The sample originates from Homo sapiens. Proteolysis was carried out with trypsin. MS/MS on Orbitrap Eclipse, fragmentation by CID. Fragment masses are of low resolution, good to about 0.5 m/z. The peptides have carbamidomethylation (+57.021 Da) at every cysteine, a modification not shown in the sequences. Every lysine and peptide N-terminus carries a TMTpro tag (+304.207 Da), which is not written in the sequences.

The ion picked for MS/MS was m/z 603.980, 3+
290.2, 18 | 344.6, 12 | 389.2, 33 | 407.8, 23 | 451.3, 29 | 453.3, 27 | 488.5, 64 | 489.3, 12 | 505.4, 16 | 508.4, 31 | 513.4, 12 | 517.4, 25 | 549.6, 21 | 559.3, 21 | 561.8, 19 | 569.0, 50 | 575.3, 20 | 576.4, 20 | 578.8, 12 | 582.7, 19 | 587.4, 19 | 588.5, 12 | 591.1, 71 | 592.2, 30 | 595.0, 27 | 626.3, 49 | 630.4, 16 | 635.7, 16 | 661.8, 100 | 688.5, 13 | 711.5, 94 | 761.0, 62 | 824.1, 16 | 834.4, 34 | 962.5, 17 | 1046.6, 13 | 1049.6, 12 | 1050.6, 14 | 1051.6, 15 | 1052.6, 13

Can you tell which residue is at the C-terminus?
R (arginine).

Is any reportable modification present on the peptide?
Yes, it bears oxidation on M9.

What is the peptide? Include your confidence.
AAQLCGAGM(ox)AAVVDR, 0.99

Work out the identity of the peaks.
- y2, 290.2
- y3, 389.2
- y9++, 453.3
- b7++ or y4, 488.5
- b8-H2O++, 508.4
- b8++, 517.4
- y5, 559.3
- y11++, 561.8
- b3, 575.3
- b9++, 591.1
- b10++, 626.3
- y6, 630.4
- b11++, 661.8
- b4, 688.5
- b12++, 711.5
- b13++, 761.0
- y8, 834.4
- y10, 962.5

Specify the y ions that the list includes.
y2, y3, y5, y6, y8, y9, y10 and y11.

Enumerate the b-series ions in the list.
b3, b4, b8, b9, b10, b11, b12 and b13.

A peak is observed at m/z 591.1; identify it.
m/z 591.1 corresponds to b9++, i.e. the first 9 residues (AAQLCGAGM), charge 2+.